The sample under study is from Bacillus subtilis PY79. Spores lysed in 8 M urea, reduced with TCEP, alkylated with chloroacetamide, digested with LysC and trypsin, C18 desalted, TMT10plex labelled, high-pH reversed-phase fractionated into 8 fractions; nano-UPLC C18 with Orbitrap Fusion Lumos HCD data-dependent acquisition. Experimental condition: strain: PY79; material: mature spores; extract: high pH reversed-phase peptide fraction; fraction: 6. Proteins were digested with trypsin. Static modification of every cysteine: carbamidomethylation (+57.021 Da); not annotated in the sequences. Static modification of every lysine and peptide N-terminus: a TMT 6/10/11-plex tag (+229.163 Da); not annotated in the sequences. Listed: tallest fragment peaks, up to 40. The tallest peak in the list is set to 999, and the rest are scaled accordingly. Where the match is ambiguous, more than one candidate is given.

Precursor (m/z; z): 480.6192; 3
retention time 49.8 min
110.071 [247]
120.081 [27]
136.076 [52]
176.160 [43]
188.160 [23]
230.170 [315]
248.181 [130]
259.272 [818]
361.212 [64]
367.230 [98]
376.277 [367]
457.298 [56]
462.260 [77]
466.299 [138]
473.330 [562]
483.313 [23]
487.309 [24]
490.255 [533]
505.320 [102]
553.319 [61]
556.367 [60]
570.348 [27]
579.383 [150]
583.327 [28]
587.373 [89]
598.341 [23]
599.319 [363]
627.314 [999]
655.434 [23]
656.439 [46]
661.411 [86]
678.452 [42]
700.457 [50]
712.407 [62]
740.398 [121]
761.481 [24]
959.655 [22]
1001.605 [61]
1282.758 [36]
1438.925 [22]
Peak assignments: 376.28: y_1, 473.33: y_2, 587.37: y_3, 700.46: y_4, 361.21: b_1, 490.26: b_2, 627.31: b_3, 740.40: b_4, 570.35: y_3-NH3, 462.26: a_2, 599.32: a_3, 712.41: a_4, 110.07: imm. H, 230.17: whole tag
Top candidate: MEHLLNPK
Reliability: 0.99
Runners-up: none
Mods: only the fixed ones | Formula: C59[13C]8H112N14[15N]2O16S | Calculated monoisotopic mass: 1438.8372 Da | Precursor error: -1.0 ppm | Share of listed intensity explained: 64% | Taxon: Bacillus subtilis | Neutral mass: 1438.836 Da